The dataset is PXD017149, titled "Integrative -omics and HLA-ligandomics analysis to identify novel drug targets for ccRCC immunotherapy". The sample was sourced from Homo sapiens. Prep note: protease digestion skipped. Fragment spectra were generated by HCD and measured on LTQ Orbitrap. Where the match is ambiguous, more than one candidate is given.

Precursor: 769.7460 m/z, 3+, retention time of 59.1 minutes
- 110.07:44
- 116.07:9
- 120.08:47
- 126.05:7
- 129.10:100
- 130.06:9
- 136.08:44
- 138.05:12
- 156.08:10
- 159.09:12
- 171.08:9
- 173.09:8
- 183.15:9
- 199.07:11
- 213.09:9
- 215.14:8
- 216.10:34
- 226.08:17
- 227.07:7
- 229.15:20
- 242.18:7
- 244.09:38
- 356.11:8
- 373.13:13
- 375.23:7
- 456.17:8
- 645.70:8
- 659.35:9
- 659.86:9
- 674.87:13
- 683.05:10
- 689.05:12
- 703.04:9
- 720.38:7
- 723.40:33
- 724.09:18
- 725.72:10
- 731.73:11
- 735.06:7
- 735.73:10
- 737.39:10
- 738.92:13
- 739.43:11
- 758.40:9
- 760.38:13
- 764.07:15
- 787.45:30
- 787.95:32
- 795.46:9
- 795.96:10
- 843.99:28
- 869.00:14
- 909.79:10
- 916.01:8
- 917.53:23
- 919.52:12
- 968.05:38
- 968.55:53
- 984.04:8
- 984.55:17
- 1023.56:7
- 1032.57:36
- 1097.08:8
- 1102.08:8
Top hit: NEETFLKKYLYEIARRHP, probability 0.99
Monoisotopic mass: 2306.2172 Da
Precursor error: -0.4 ppm
Taxon: Homo sapiens
Peak annotations:
mz,ion
968.55,y15++ iso1
120.08,immonium F
110.07,immonium H
136.08,immonium Y
968.05,y15++
244.09,b2+
1032.57,y16++
216.10,a2+
723.40,y11++
787.95,y12++ iso1
787.45,y12++
843.99,y13++
917.53,y14++
226.08,b2-H2O+
764.07,parent-NH3+++
373.13,b3+
731.73,y17+++
116.07,y1+
659.86,y10++ iso1
659.35,y10++
645.70,y15+++
1097.08,y17++
356.11,b3-NH3+
456.17,b4-H2O+
227.07,b2-NH3+
375.23,y6++
242.18,internal-LK